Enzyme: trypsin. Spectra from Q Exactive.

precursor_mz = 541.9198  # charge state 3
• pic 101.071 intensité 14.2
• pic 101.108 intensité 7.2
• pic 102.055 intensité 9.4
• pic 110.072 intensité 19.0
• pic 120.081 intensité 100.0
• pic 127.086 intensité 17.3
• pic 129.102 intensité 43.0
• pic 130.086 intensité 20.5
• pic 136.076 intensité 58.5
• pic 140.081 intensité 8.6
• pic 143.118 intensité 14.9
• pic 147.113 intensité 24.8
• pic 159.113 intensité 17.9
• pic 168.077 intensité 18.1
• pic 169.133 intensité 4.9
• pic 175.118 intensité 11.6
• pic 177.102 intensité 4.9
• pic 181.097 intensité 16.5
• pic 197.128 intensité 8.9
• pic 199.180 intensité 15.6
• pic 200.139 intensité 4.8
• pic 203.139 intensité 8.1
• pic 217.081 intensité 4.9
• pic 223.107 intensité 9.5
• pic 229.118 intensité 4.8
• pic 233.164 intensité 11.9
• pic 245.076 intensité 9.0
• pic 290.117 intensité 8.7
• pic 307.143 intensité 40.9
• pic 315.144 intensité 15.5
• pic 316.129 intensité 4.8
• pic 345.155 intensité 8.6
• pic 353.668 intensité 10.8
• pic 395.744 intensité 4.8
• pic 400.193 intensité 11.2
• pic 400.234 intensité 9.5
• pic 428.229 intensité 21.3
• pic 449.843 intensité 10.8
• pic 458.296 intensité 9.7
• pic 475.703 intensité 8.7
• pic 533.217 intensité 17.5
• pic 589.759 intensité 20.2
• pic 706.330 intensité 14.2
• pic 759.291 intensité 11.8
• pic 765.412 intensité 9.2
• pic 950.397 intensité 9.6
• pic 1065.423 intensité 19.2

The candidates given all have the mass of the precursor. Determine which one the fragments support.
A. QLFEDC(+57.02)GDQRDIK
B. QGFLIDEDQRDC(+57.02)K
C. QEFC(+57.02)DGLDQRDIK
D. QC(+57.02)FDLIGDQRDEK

B, peptide QGFLIDEDQRDC(+57.02)K. For the b and y ions, the match counts are 1 for A, 9 for B, 1 for C and 1 for D.

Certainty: 99%
Ion assignments: immonium F 120.081; y1-H2O 129.102; y2 307.143; y1 147.113; b4-H2O 428.229; y1-NH3 130.086; y9(2+) 589.759; y8 1065.423; b2-H2O 168.077; y8(2+) 533.217; b3-H2O 315.144; y5 706.330; a1 101.071; int DQR 400.193; y5(2+) 353.668; y7 950.397; immonium E 102.055; int DE 245.076; y2-NH3 290.117; y7(2+) 475.703; y5-NH3(2+) 345.155; immonium K 101.108; int DE-CO 217.081; int ID 229.118; b3-NH3 316.129